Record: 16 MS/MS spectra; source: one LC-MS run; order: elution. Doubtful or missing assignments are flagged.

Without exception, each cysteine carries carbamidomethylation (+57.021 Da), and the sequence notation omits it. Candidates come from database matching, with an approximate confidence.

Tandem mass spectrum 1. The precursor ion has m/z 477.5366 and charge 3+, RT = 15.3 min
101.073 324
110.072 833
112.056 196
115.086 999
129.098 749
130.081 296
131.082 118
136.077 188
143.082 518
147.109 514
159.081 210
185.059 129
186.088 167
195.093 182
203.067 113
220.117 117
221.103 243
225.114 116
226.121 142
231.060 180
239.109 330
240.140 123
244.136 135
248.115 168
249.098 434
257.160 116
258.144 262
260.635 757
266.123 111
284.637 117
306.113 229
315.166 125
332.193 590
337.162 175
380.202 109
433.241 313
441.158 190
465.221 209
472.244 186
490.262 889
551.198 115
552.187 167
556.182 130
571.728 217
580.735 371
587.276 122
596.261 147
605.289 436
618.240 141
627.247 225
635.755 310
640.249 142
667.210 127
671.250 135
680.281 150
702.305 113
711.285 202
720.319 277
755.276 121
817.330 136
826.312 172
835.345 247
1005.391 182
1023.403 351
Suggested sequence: AAQHGMDDDGTGQK, 0.99
Assignments: a(2)+ (115.09) | y(5)+ (490.26) | immonium H (110.07) | y(3)+ (332.19) | b(2)+ (143.08) | y(6)+ (605.29) | y(11)++ (580.74) | y(10)+ (1023.40) | y(4)+ (433.24) | y(12)-H2O++ (635.76) | y(7)+ (720.32) | y(2)-NH3+ (258.14) | y(8)+ (835.35) | y(11)-H2O++ (571.73) | b(5)+ (465.22) | b(7)+ (711.29) | internal HGMD (441.16) | y(10)-H2O+ (1005.39) | internal DD (231.06) | internal AQH (337.16) | b(8)+ (826.31) | internal GQ (186.09) | y(13)++ (680.28) | b(6)+ (596.26) | y(8)-H2O+ (817.33) | y(3)-NH3+ (315.17) | y(6)-H2O+ (587.28) | y(2)-H2O+ (257.16) | y(7)-H2O+ (702.31) | internal DD-CO (203.07) | internal QH (266.12)

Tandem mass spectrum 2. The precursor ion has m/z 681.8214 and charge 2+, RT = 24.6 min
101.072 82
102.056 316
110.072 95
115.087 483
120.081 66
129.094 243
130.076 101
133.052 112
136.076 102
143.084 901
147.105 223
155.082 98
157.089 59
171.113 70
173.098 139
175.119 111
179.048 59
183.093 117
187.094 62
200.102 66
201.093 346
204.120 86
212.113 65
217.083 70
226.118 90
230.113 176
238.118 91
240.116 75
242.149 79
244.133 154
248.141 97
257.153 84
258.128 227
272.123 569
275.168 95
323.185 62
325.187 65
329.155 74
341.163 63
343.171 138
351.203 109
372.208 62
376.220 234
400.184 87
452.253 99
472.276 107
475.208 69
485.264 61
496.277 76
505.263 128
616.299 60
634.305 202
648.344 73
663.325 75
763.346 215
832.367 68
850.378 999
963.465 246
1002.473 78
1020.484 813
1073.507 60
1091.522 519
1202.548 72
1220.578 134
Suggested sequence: AAEAGLSEEETQK, 0.99
Assignments: y(7)+ (850.38) | b(2)+ (143.08) | y(9)+ (1020.48) | b(3)+ (272.12) | y(10)+ (1091.52) | a(2)+ (115.09) | immonium E (102.06) | y(8)+ (963.47) | y(3)+ (376.22) | y(6)+ (763.35) | y(5)+ (634.31) | internal TQ (230.11) | a(3)+ (244.13) | y(11)+ (1220.58) | y(4)+ (505.26) | y(2)+ (275.17) | b(5)+ (400.18) | immonium Q (101.07) | internal AGL (242.15) | y(9)-H2O+ (1002.47) | y(11)-H2O+ (1202.55) | internal SE (217.08) | internal GL (171.11) | y(7)-H2O+ (832.37) | y(5)-H2O+ (616.30) | y(10)-H2O+ (1073.51)

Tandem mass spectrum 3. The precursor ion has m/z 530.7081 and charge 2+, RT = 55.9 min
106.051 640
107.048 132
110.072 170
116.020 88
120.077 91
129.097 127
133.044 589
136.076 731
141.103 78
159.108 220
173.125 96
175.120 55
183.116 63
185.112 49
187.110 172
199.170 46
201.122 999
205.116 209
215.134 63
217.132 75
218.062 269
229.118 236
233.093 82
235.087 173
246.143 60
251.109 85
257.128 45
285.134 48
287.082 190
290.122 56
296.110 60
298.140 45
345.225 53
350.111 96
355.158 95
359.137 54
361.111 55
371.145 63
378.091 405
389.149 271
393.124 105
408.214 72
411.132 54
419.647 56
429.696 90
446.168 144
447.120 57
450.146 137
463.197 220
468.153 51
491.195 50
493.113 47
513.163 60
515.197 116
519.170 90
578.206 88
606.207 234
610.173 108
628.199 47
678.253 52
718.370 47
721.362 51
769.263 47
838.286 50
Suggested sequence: DLCGCYSVS, 0.99
Assignments: a(2)+ (201.12) | immonium Y (136.08) | y(1)+ (106.05) | immonium C(cam) (133.04) | internal CGC (378.09) | b(3)+ (389.15) | internal CG (218.06) | b(2)+ (229.12) | b(5)+ (606.21) | y(2)+ (205.12) | y(2)-H2O+ (187.11) | b(4)+ (446.17) | internal CYS-H2O (393.12) | a(5)+ (578.21) | b(3)-H2O+ (371.15) | internal CYS (411.13) | internal GCYS (468.15) | b(7)-H2O+ (838.29) | b(6)+ (769.26)

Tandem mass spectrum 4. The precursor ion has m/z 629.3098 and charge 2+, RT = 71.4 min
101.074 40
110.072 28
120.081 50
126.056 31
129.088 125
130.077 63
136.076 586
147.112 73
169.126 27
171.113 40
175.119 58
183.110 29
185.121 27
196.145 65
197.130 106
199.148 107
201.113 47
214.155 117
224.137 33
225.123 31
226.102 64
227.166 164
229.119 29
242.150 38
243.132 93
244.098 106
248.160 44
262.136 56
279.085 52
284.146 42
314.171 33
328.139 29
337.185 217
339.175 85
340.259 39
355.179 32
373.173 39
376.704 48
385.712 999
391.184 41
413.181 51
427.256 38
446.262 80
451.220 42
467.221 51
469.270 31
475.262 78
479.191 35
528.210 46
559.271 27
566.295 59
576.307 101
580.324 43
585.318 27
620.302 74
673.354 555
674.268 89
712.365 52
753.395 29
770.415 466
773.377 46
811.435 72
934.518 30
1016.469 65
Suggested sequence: QINEVPWEDK, 0.70; anything else, 0.30
Assignments: a(2)+ (214.16) | precursor-H2O++ (620.30) | y(1)+ (147.11) | y(8)+ (1016.47) | b(5)-H2O+ (566.30) | y(2)+ (262.14) | b(4)-H2O+ (467.22) | y(6)+ (773.38) | y(3)+ (391.18) | y(3)-H2O+ (373.17) | b(2)+ (242.15) | b(2)-H2O+ (224.14) | b(2)-NH3+ (225.12)

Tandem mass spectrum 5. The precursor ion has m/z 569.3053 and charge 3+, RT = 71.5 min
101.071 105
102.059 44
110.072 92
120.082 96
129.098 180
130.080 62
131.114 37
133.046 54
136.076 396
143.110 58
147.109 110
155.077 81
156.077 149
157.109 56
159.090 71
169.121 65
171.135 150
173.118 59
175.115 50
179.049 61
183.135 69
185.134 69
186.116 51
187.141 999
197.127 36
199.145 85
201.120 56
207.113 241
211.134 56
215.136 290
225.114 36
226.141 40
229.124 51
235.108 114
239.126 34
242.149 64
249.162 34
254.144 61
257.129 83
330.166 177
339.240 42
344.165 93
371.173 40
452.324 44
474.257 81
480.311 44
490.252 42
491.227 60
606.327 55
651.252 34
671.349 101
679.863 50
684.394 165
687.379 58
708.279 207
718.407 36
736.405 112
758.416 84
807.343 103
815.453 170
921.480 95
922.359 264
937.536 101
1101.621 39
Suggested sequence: AYLQETGKPLDETLK, 0.80; anything else, 0.20
Assignments: immonium Y (136.08) | a(2)+ (207.11) | y(7)+ (815.45) | b(2)+ (235.11) | y(13)++ (736.41) | immonium Q (101.07) | y(12)-NH3++ (671.35) | y(12)++ (679.86) | y(10)+ (1101.62)

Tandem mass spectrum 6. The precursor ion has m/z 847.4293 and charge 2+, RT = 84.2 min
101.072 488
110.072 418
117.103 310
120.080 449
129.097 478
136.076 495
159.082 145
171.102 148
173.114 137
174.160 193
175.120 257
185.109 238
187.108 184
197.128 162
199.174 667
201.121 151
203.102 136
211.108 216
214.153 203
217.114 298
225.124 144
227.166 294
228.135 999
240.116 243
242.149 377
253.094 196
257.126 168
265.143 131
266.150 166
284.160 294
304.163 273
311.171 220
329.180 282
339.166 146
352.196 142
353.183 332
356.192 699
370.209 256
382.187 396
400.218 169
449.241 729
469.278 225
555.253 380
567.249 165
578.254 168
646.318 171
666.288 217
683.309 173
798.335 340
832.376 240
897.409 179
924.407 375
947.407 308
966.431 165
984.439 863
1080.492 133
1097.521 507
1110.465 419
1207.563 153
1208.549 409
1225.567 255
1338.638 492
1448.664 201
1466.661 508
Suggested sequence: VQQLQISVDQHGDNL, 0.99
Assignments: b(2)+ (228.14) | y(9)+ (984.44) | b(3)+ (356.19) | y(10)+ (1097.52) | immonium Q (101.07) | immonium H (110.07) | y(11)-NH3+ (1208.55) | y(5)+ (555.25) | y(7)+ (798.34) | internal QIS (329.18) | internal QQL (370.21) | y(11)+ (1225.57) | b(4)+ (469.28) | internal QIS-H2O (311.17) | y(6)-NH3+ (666.29) | b(2)-NH3+ (211.11) | y(8)+ (897.41) | y(6)+ (683.31) | y(9)-H2O+ (966.43) | y(11)-H2O+ (1207.56) | b(3)-NH3+ (339.17) | y(10)-NH3+ (1080.49)

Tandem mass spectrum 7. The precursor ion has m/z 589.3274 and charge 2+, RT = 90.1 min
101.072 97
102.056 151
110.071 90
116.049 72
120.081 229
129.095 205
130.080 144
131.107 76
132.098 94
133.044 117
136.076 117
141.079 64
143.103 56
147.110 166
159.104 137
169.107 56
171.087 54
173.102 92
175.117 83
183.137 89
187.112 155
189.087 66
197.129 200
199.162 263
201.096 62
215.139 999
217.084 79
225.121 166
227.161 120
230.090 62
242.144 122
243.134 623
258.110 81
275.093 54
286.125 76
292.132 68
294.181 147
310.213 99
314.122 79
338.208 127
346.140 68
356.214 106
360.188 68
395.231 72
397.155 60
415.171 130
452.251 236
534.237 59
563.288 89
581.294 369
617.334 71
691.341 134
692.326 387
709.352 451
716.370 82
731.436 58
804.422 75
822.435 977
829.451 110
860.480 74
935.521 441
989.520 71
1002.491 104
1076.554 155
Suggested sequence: ELILQEGTFK, 0.99
Assignments: a(2)+ (215.14) | y(7)+ (822.44) | b(2)+ (243.13) | y(6)+ (709.35) | y(8)+ (935.52) | y(6)-NH3+ (692.33) | y(5)+ (581.29) | y(4)+ (452.25) | immonium F (120.08) | b(2)-H2O+ (225.12) | y(1)+ (147.11) | a(1)+ (102.06) | y(2)+ (294.18) | y(6)-H2O+ (691.34) | b(3)-H2O+ (338.21) | immonium Q (101.07) | y(5)-H2O+ (563.29) | internal QE (258.11) | y(7)-H2O+ (804.42) | y(3)+ (395.23)

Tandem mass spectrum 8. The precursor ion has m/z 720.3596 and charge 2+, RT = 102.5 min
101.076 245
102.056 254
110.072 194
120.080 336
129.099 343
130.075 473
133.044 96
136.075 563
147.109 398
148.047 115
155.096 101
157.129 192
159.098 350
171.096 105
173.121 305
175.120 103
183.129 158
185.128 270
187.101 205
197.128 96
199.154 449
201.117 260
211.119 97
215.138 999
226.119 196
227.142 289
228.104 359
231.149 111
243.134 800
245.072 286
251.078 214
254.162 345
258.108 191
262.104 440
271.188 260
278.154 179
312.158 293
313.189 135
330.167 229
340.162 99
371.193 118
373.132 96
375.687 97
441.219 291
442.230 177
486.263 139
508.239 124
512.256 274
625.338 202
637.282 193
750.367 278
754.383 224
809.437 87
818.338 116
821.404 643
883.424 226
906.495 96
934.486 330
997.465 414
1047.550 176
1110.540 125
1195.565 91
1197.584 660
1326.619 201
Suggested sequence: IESLNEELAYMK, 0.99
Assignments: a(2)+ (215.14) | b(2)+ (243.13) | y(10)+ (1197.58) | immonium Y (136.08) | y(8)+ (997.47) | b(3)-H2O+ (312.16) | y(3)+ (441.22) | y(4)+ (512.26) | immonium E (102.06) | b(3)+ (330.17) | y(7)+ (883.42) | y(6)+ (754.38) | y(5)+ (625.34) | y(11)+ (1326.62) | y(2)+ (278.15) | y(9)+ (1110.54)

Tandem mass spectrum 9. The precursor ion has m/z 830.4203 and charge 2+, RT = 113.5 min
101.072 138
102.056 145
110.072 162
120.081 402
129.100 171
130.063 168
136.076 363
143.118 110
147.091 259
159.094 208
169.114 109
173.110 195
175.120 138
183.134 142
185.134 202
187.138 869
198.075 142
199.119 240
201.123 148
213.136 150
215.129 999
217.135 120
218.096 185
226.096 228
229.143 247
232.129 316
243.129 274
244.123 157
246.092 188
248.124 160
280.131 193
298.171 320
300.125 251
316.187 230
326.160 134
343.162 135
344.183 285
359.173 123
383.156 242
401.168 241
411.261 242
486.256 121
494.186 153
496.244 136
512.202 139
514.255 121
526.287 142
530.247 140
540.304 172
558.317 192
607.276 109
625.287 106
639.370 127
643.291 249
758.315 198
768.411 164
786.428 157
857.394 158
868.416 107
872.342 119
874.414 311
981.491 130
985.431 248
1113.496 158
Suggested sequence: TITLEVEPSDTIENV, 0.85; anything else, 0.15
Assignments: y(2)+ (232.13) | y(8)+ (874.41) | internal TLE (344.18) | internal PSDTIE (643.29) | b(4)-H2O+ (411.26) | internal PSDT (401.17) | b(3)+ (316.19) | b(5)+ (558.32) | b(5)-H2O+ (540.30) | b(7)-H2O+ (768.41) | y(8)-NH3+ (857.39) | b(7)+ (786.43) | immonium E (102.06) | y(3)-H2O+ (343.16) | b(6)-H2O+ (639.37) | internal PSDTI (514.26)

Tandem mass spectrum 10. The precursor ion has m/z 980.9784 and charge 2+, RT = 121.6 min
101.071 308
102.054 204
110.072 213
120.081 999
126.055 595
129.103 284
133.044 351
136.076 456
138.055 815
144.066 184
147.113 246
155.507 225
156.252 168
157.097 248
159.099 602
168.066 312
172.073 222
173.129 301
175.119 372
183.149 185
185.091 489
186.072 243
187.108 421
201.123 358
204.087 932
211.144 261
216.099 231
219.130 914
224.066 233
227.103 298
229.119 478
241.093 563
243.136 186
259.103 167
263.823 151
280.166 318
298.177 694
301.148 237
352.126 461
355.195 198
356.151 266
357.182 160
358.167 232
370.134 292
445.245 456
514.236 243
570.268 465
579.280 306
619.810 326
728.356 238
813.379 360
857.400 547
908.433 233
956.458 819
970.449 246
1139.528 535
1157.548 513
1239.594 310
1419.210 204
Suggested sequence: SPIFGPEEVNSVEGNSVSI, 0.90
Assignments: immonium F (120.08) | y(2)+ (219.13) | b(9)+ (956.46) | b(3)+ (298.18) | internal GNS-H2O (241.09) | b(8)+ (857.40) | b(11)-H2O+ (1139.53) | b(11)+ (1157.55) | b(2)+ (185.09) | b(4)+ (445.25) | y(2)-H2O+ (201.12) | b(3)-H2O+ (280.17) | b(12)-NH3+ (1239.59) | a(2)+ (157.10) | b(7)+ (728.36) | internal VNS (301.15) | internal GNSV (358.17) | immonium E (102.05) | internal GNS (259.10)

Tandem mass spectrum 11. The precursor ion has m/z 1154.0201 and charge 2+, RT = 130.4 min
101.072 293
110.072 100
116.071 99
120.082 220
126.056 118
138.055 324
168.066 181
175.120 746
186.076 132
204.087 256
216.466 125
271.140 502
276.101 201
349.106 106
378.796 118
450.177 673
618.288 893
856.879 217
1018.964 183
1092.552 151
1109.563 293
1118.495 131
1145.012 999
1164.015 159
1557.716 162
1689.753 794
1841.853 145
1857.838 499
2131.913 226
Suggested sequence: AAQLPDMPLEELGQQVDCDR with a sodium ion in place of a proton (+21.982 Da); the site is not settled, 0.40; anything else, 0.60
Assignments: precursor-H2O++ (1145.01) | b(6)+ (618.29) | y(14)+ (1689.75) | y(1)+ (175.12) | y(3)+ (450.18) | b(3)+ (271.14) | b(17)+ (1857.84) | immonium Q (101.07) | y(17)++ (1018.96) | y(19)++ (1118.50)

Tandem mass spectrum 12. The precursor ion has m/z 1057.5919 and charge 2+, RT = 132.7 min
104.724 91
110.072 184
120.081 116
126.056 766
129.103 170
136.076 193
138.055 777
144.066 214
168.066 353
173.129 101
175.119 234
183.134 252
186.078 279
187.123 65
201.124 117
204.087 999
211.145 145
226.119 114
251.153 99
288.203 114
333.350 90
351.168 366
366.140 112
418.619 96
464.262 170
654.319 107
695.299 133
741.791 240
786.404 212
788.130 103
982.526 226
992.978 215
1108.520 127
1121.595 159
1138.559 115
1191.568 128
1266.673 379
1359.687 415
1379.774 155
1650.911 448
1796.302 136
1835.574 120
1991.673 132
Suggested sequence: NVHLGTLIGLNPVGPESQIR, 0.90
Assignments: y(16)+ (1650.91) | y(12)+ (1266.67) | y(1)+ (175.12) | y(9)+ (982.53) | y(7)+ (786.40) | immonium H (110.07) | b(4)+ (464.26) | y(13)+ (1379.77) | y(2)+ (288.20)

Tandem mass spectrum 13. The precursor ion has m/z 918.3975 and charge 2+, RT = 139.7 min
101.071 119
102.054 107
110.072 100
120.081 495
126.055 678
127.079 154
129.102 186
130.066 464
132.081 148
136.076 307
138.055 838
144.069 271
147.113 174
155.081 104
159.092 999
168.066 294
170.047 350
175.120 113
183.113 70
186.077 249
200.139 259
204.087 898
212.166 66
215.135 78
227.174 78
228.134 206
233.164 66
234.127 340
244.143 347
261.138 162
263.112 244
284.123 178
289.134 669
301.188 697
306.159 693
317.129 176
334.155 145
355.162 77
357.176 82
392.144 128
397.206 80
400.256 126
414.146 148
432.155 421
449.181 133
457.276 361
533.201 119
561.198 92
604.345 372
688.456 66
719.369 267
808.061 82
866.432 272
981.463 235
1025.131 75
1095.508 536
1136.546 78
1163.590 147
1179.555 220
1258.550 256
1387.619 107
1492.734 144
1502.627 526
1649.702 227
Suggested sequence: WFDEYNDFDFGVGPK, 0.99
Assignments: immonium W (159.09) | y(3)+ (301.19) | a(2)+ (306.16) | y(10)+ (1095.51) | y(13)+ (1502.63) | immonium F (120.08) | y(6)+ (604.35) | y(5)+ (457.28) | immonium Y (136.08) | y(8)+ (866.43) | y(7)+ (719.37) | y(11)+ (1258.55) | y(9)+ (981.46) | y(14)+ (1649.70) | y(1)-H2O+ (129.10) | y(1)+ (147.11) | b(2)+ (334.16) | b(3)+ (449.18) | internal FDE (392.14) | y(4)+ (400.26) | y(12)+ (1387.62) | immonium E (102.05) | internal GP (155.08)

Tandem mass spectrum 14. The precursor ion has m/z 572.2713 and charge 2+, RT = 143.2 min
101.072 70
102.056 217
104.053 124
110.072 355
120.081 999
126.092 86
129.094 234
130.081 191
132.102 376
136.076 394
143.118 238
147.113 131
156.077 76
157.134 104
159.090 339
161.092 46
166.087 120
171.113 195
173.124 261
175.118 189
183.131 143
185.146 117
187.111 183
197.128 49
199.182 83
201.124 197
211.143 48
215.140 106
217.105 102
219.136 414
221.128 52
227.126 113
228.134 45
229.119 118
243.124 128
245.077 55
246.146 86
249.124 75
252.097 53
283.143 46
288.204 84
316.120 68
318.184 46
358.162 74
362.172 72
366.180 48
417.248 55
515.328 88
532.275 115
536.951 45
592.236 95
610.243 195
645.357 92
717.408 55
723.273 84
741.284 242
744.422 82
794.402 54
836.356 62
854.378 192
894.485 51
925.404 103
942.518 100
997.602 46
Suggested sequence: EDLHDMLASL, 0.99
Assignments: y(2)+ (219.14) | y(1)+ (132.10) | immonium H (110.07) | b(6)+ (741.28) | a(1)+ (102.06) | y(2)-H2O+ (201.12) | b(5)+ (610.24) | b(7)+ (854.38) | immonium M (104.05) | b(8)+ (925.40) | b(5)-H2O+ (592.24) | b(6)-H2O+ (723.27) | b(3)+ (358.16) | b(7)-H2O+ (836.36) | b(2)+ (245.08) | internal DLH (366.18)

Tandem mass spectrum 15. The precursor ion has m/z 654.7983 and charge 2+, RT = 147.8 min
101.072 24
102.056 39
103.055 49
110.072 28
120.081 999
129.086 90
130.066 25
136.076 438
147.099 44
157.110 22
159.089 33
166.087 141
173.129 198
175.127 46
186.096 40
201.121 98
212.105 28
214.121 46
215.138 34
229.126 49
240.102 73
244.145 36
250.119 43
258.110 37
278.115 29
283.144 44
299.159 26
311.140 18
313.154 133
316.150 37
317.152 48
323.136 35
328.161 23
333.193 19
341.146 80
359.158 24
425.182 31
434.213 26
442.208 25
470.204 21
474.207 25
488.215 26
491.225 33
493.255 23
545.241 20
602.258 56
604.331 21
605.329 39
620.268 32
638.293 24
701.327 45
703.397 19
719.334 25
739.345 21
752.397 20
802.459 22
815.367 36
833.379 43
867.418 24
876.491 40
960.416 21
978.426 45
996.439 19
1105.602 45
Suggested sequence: EQTFGGVNYFF, 0.99
Assignments: immonium F (120.08) | immonium Y (136.08) | y(1)+ (166.09) | y(2)+ (313.15) | b(3)-H2O+ (341.15) | b(2)-H2O+ (240.10) | b(6)-H2O+ (602.26) | b(9)-H2O+ (978.43) | b(7)-H2O+ (701.33) | internal YF-CO (283.14) | b(8)+ (833.38) | internal NY-CO (250.12) | a(1)+ (102.06) | b(2)+ (258.11) | b(8)-H2O+ (815.37) | b(6)+ (620.27) | internal NYF (425.18) | internal NY (278.12) | b(4)-H2O+ (488.22) | b(7)+ (719.33) | immonium Q (101.07) | b(3)+ (359.16) | internal GGVN (328.16) | b(5)-H2O+ (545.24) | b(9)+ (996.44) | internal YF (311.14)

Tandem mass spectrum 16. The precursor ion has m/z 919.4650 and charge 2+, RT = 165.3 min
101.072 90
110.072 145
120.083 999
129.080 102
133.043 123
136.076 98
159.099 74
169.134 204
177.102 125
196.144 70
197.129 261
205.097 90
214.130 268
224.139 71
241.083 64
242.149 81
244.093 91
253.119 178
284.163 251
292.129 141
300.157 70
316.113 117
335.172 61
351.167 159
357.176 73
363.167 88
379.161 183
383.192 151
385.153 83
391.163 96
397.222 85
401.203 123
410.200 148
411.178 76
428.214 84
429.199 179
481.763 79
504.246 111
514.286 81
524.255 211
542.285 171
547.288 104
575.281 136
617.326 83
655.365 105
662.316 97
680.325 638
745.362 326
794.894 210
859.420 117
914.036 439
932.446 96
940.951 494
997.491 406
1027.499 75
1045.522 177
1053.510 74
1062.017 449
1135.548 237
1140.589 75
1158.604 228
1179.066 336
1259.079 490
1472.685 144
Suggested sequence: EEGLILFDQIPVSSGFS, 0.90
Assignments: immonium F (120.08) | y(7)+ (680.33) | internal PVS (284.16) | b(10)+ (1158.60) | y(4)-H2O+ (379.16) | b(4)+ (429.20) | y(2)+ (253.12) | b(9)+ (1045.52) | b(5)+ (542.29) | y(3)-H2O+ (292.13) | internal PVSSGF (575.28) | a(4)+ (401.20) | b(3)+ (316.11) | internal LFDQ (504.25) | b(6)+ (655.37) | y(7)-H2O+ (662.32) | internal FDQ (391.16) | immonium Q (101.07) | internal PVSSG (428.21) | a(5)+ (514.29) | b(10)-H2O+ (1140.59) | internal DQI (357.18) | internal EGL (300.16) | b(2)-H2O+ (241.08)

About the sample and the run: The sample comes from Homo sapiens. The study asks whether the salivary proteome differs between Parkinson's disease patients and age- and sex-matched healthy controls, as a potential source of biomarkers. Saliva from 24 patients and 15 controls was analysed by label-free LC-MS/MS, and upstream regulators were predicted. Recorded for this sample: material: saliva. Enzyme used for proteolysis: trypsin. Which instrument? Q Exactive.